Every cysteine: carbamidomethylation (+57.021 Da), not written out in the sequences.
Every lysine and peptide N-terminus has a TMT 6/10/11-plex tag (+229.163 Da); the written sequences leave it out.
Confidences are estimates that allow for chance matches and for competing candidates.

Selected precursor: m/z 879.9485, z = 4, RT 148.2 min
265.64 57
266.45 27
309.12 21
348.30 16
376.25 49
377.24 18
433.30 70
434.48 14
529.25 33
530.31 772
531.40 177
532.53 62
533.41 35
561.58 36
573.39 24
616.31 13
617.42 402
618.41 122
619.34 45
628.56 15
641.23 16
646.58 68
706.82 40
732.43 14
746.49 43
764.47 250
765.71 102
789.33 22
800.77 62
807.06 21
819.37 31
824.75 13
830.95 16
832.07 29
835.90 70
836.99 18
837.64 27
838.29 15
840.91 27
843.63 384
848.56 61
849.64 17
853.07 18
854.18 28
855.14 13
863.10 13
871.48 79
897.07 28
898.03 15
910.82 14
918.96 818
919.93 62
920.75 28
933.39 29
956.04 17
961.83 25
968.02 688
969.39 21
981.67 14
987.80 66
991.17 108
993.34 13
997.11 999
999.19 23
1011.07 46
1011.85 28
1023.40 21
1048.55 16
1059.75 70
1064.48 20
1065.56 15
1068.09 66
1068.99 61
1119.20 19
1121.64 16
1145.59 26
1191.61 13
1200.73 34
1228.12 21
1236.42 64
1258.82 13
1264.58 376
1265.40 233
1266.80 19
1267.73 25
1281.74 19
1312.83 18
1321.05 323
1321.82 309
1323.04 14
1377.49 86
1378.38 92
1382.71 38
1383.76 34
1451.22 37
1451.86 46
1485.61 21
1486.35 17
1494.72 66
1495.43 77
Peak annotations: 376.25 -> y1, 433.30 -> y2, 530.31 -> y3, 617.42 -> y4, 764.47 -> y5, 991.17 -> y26(3+), 819.37 -> b6, 933.39 -> b7, 1064.48 -> b8, 1382.71 -> b11, 897.07 -> b15(2+), 1321.05 -> b23(2+), 1377.49 -> b24(2+), 1264.58 -> b22(2+) or b10-NH3, 377.24 -> y1 iso1, 434.48 -> y2 iso1, 531.40 -> y3 iso1, 618.41 -> y4 iso1, 1065.56 -> b8 iso1
Best candidate: CVGEGSNMGCTPEAIEVLQHAGLLFSPGK
Confidence: secure, 99%
Mods: only the fixed ones; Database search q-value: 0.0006; Measured neutral mass: 3515.765 Da; Termini: one end was not made by the enzyme

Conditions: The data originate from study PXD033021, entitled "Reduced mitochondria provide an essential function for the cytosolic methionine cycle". The origin of the sample is Paratrimastix pyriformis. Recorded for this sample: material: cells; tmt channels: differential centrifugation subcellular fractions (LOPIT). Proteins were proteolysed with trypsin. Instrument and fragmentation method: Orbitrap Fusion, CID. Fragment masses are of low resolution, good to about 0.5 m/z.